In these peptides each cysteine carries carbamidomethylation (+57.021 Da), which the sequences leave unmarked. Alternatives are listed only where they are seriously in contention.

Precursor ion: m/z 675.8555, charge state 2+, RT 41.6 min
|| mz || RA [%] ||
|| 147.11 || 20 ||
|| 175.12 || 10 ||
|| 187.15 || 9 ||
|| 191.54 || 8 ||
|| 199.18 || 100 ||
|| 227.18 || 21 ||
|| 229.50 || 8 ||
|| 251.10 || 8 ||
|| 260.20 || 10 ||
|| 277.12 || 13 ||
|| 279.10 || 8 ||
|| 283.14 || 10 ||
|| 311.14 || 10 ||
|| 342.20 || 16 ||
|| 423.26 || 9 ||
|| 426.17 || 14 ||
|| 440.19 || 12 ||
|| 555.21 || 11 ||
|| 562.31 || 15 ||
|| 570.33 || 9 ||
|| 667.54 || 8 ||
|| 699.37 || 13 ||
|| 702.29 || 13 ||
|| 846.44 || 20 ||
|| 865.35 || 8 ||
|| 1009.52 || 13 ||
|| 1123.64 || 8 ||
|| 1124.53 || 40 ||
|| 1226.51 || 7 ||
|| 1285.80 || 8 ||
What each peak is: {"147.11": "y1", "260.20": "y2", "423.26": "y3", "570.33": "y4", "699.37": "y5", "846.44": "y6", "1009.52": "y7", "1124.53": "y8", "227.18": "b2", "342.20": "b3", "199.18": "a2", "251.10": "int. DY-CO", "277.12": "int. FE", "279.10": "int. DY", "283.14": "int. YF-CO", "311.14": "int. YF", "426.17": "int. DYF", "555.21": "int. DYFE"}
Top candidate: LLDYFEFYIK
Confidence in the match: 99%
PTMs: none
Chemical formula: C69H95N11O17
Calculated mass: 1349.6907 Da
Measured neutral mass: 1349.696 Da
Order not shown by the fragments: none

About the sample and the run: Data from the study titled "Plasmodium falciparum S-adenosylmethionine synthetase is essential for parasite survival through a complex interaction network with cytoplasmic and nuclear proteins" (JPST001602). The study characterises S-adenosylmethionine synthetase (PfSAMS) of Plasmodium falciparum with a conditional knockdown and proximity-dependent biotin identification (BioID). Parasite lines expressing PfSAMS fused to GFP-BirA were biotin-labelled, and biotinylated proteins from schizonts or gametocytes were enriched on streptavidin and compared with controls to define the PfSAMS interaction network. Digest: trypsin. Precursors were fragmented using HCD.